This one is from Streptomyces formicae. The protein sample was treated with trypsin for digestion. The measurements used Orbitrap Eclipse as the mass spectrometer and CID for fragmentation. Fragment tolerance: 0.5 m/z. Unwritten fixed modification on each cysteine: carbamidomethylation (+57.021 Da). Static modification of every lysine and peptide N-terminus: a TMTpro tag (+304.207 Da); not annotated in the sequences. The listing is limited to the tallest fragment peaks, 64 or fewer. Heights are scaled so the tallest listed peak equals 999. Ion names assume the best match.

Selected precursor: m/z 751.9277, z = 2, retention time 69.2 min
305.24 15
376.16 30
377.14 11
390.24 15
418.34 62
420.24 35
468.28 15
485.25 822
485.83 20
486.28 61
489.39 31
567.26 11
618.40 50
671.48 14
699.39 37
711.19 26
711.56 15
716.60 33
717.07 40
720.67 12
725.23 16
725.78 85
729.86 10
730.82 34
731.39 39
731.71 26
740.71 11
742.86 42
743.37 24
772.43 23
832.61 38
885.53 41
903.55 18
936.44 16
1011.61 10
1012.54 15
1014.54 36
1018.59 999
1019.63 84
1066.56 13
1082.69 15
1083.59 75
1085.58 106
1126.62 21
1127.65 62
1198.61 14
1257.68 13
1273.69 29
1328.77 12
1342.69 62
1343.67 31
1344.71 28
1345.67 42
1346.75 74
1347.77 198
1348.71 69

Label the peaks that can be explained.
y5 (485.25); y8 (772.43); y10 (1014.54); y11 (1085.58); b1 (418.34); b2 (489.39); b3 (618.40); b4 (731.39); b5 (832.61); b6 (903.55); b7 (1018.59); b10 (1257.68); b11 (1328.77); precursor-H2O^2+ (742.86); b7 iso1 (1019.63)

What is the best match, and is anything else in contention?
1) LAELTADPAAAR [99%]

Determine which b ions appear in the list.
b1, b2, b3, b4, b5, b6, b7, b10 and b11.

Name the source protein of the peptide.
Purple acid phosphatase/fibronectin domain protein (KY5_7861, A0A291QME8), residues 269 to 280.

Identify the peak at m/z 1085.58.
The m/z 1085.58 peak is y11, meaning the last 11 residues (AELTADPAAAR), charge 1+.

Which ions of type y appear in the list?
y5, y8, y10 and y11.